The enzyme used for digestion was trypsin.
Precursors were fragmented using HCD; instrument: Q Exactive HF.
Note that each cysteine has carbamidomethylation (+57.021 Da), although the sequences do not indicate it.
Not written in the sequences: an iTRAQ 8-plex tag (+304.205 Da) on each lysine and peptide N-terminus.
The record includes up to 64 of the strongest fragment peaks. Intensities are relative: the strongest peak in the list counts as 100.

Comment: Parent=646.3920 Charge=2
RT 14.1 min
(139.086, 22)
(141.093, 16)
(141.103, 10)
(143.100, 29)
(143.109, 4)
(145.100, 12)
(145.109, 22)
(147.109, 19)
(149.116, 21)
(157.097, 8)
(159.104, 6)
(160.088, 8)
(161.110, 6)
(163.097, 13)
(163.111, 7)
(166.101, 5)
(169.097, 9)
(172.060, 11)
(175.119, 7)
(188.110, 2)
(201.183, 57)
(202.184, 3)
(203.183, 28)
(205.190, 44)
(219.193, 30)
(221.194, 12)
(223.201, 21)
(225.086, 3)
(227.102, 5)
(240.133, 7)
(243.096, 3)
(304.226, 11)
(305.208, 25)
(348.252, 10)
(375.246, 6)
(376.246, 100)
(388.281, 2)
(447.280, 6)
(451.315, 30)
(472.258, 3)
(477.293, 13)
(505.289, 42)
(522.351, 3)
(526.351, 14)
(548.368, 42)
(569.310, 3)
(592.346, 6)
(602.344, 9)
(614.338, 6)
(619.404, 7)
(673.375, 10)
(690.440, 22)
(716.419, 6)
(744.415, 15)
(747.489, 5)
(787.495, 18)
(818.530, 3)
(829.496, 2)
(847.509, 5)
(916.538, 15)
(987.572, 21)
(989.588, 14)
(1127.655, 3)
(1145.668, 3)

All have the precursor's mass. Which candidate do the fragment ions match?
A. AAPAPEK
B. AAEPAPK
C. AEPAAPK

Answer: C
In terms of matched b and y ions, the counts are 4 for A, 8 for B and 11 for C.

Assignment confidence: 0.99
Fragment annotation: internal PAA = 240.133 | a1 = 348.252 | b1 = 376.246 | y1 = 451.315 | a2 = 477.293 | b2 = 505.289 | y2 = 548.368 | b3 = 602.344 | y3 = 619.404 | b4 = 673.375 | y4 = 690.440 | a5 = 716.419 | b5 = 744.415 | y5 = 787.495 | y6 = 916.538